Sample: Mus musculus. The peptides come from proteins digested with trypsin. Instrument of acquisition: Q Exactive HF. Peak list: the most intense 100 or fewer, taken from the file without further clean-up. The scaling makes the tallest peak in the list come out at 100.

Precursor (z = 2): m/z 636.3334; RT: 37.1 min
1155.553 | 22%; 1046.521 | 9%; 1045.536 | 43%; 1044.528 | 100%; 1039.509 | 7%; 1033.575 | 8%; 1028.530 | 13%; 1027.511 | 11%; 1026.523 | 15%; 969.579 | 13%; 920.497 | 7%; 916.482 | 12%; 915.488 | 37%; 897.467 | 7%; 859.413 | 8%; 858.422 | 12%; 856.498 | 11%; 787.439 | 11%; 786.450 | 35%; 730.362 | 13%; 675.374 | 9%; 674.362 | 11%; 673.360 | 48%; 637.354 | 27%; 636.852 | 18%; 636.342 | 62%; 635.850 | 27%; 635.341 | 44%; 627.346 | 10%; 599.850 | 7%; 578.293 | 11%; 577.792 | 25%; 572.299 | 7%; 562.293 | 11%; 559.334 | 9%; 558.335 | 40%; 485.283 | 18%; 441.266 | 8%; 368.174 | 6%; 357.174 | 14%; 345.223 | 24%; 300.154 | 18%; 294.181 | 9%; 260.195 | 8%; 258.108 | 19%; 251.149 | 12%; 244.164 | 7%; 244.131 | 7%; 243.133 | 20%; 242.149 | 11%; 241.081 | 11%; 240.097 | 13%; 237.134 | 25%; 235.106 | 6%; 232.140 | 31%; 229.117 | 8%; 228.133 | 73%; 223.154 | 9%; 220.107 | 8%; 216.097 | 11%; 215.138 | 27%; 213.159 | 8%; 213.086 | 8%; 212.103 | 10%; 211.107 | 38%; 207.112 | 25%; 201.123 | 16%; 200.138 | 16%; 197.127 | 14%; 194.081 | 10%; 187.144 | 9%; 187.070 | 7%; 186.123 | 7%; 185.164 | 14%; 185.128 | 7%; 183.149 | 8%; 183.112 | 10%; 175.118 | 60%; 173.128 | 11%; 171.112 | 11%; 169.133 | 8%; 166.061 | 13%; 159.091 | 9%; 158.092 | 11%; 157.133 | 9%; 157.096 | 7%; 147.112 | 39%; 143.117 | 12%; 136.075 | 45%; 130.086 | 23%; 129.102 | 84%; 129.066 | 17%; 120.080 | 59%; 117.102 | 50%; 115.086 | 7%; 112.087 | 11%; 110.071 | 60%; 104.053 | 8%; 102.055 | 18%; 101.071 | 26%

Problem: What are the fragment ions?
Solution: Imm-Q 101.071, Imm-E 102.055, Imm-R-NH3 112.087, y1-NH3+ 158.092, y1+ 175.118, a2+ 200.138, b2-NH3+ 211.107, b2+ 228.133, y2+ 232.140, y3+ 345.223, b3+ 357.174, y5+ 558.335, y5+ iso1 559.334, y10-H2O++ 577.792, y10-H2O++ iso1 578.293, y6+ 673.360, y6+ iso1 674.362, y7+ 786.450, y8-H2O+ 897.467, y8+ 915.488, y9-H2O+ 1026.523, y9-NH3+ 1027.511, y9+ 1044.528, y9+ iso1 1045.536, y10-NH3+ 1155.553

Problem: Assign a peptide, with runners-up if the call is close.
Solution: VQEEIDNVIGR 0.99

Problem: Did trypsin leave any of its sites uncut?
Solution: It has none.

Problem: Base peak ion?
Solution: The peak at m/z 1044.528 is y9+: the last 9 residues (EEIDNVIGR), charge 1+.